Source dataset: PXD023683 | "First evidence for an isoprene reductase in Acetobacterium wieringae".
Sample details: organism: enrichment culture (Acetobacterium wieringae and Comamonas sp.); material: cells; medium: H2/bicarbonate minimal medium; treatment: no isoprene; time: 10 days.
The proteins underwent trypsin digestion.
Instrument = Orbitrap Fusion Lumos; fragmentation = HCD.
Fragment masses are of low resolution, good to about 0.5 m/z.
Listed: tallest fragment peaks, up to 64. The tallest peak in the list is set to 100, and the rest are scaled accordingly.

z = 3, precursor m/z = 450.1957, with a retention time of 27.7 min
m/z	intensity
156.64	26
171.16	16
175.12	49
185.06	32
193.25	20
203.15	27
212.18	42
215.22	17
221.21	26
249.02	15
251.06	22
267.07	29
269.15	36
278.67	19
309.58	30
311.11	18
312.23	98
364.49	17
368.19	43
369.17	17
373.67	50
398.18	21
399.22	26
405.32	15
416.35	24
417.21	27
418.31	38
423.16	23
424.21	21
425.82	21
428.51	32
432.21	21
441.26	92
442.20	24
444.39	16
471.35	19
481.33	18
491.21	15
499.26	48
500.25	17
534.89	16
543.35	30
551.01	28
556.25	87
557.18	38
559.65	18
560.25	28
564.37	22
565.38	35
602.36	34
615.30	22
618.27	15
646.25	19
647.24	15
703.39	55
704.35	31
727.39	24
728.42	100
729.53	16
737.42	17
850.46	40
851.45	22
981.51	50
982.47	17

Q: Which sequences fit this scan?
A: TEHMFFDEHR 99%

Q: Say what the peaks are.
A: y2++ 156.64 | y1 175.12 | a2 203.15 | y3++ 221.21 | y2 312.23 | b3 368.19 | y8+++ 373.67 | y6++ 425.82 | y3 441.26 | y3 iso1 442.20 | parent-H2O+++ 444.39 | b4-H2O 481.33 | y7++ 491.21 | b4 499.26 | b4 iso1 500.25 | y4 556.25 | y4 iso1 557.18 | y8++ 559.65 | b5 646.25 | y5 703.39 | y5 iso1 704.35 | y6 850.46 | y6 iso1 851.45 | y7 981.51 | y7 iso1 982.47

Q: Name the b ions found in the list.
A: b3, b4 and b5.

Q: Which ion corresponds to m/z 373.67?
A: Peak m/z 373.67 -> y8+++: the last 8 residues (HMFFDEHR), charge 3+.

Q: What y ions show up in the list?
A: y1, y2, y3, y4, y5, y6, y7 and y8.